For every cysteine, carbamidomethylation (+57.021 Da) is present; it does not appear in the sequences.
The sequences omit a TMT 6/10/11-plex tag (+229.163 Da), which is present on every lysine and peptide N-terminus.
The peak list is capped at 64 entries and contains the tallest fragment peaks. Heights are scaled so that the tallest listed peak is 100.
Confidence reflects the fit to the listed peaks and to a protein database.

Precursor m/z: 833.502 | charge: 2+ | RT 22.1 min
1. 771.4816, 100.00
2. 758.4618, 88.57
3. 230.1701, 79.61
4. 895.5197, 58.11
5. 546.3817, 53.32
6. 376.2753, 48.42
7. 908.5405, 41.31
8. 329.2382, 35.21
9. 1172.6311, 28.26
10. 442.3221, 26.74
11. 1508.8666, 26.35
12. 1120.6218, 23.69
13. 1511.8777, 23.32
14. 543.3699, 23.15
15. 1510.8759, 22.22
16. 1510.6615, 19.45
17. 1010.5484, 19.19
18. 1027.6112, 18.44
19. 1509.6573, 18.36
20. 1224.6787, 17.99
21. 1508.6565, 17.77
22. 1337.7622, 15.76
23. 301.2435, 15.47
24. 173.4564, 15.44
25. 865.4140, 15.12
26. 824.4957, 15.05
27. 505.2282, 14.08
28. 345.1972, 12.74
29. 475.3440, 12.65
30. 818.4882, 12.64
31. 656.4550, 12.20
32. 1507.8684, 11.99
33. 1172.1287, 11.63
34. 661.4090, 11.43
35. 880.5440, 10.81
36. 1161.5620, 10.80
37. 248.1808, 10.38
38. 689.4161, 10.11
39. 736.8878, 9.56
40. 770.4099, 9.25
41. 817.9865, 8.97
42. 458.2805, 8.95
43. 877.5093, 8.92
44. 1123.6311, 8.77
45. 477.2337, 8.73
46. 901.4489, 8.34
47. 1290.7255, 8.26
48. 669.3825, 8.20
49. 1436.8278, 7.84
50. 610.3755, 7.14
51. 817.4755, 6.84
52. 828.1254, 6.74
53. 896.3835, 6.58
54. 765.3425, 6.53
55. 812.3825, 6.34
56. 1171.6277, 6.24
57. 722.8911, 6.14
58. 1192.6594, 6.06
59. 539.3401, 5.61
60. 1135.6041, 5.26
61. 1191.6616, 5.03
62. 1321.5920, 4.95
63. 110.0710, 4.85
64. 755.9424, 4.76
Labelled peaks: 771.4816 (b5) | 758.4618 (y5) | 230.1701 (cleaved tag) | 895.5197 (y6) | 546.3817 (y3) | 376.2753 (y1) | 908.5405 (b6) | 329.2382 (b1) | 442.3221 (b2) | 1120.6218 (b8) | 543.3699 (b3) | 1010.5484 (y7) | 1224.6787 (y9) | 1337.7622 (y10) | 301.2435 (a1) | 824.4957 (precursor-H2O²⁺) | 475.3440 (y2) | 656.4550 (b4) | 661.4090 (y4) | 880.5440 (a6) | 877.5093 (y6-H2O) | 1123.6311 (y8) | 1290.7255 (b10) | 669.3825 (y10²⁺) | 1192.6594 (b9+i) | 1191.6616 (b9) | 110.0710 (Imm-H)
Plausible peptides:
  VLTLDHPDAVK, probability 99%
Molecular formula: C70[13C]8H130N16[15N]2O21
Monoisotopic mass: 1664.9867 Da
Explained intensity: 64%
Bond coverage: 10 of 10
Neutral mass: 1664.989 Da
Another precursor seems to contribute: IDEYDYSKPIQGQQK (3+, m/z 833.79): 458.2805 (b2) | 689.4161 (y4) | 817.4755 (y5) | 865.4140 (b5) | 1027.6112 (y7)

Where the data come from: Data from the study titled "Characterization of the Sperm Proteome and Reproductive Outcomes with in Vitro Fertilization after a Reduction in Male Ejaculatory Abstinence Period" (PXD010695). In terms of species, the sample is from Homo sapiens. Recorded for this sample: material: sperm from semen; clinical group: normal. Enzymatic digestion was performed using trypsin. Instrument used: Orbitrap Fusion. Fragmentation used: HCD.